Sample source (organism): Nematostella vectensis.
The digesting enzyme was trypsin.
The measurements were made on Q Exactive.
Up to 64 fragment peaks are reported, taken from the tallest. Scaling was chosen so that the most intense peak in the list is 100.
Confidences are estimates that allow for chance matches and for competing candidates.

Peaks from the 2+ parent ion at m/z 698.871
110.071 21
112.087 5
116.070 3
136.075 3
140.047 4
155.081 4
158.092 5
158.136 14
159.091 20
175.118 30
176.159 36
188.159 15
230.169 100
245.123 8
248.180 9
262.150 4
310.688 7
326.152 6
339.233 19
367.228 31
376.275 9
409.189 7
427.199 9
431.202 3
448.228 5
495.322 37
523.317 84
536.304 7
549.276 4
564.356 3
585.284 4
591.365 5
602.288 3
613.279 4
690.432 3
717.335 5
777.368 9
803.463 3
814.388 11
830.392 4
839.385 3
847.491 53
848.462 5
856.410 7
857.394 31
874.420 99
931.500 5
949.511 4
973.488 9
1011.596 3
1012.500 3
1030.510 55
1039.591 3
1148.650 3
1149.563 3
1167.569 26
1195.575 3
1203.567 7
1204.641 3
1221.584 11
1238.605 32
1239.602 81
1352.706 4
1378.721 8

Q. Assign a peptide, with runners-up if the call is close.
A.
1. [TMT6plex]-HGVPPMTWSR: 99%

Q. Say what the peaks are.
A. {"imm. H": 110.071, "imm. R-NH3": 112.087, "y1-NH3": 158.092, "imm. W": 159.091, "y1": 175.118, "whole tag": 230.169, "y2-NH3": 245.123, "y2": 262.150, "int. PPM": 326.152, "a1": 339.233, "b1": 367.228, "int. PPMT": 427.199, "y3-NH3": 431.202, "y3": 448.228, "a3": 495.322, "b3": 523.317, "y4": 549.276, "int. PPMTW": 613.279, "y6": 777.368, "b6": 848.462, "y7-H2O": 856.410, "y7-NH3": 857.394, "y7": 874.420, "b7-H2O": 931.500, "b7": 949.511, "y8": 973.488, "y9-H2O": 1012.500, "y9": 1030.510}

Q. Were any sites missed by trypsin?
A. No, none.